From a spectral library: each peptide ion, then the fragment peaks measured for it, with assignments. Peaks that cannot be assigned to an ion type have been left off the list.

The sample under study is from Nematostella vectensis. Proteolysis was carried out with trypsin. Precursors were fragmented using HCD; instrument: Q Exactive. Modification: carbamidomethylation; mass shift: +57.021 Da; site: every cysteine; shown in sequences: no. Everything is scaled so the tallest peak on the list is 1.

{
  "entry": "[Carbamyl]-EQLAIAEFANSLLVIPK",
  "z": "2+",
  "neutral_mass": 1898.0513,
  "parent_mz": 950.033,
  "peaks": [[485.24,1.00,"b4"],[244.17,0.95,"y2"],[414.20,0.85,"b3"],[301.11,0.65,"b2"],[357.25,0.43,"y3"],[598.32,0.34,"b5"],[1301.75,0.25,"y12"],[669.36,0.24,"b6"],[147.11,0.22,"y1"],[226.15,0.11,"y2-H2O"],[173.06,0.09,"b1"],[798.40,0.09,"b7"],[386.20,0.07,"a3"],[242.15,0.06,"internal QL"]]
}
ID confidence: high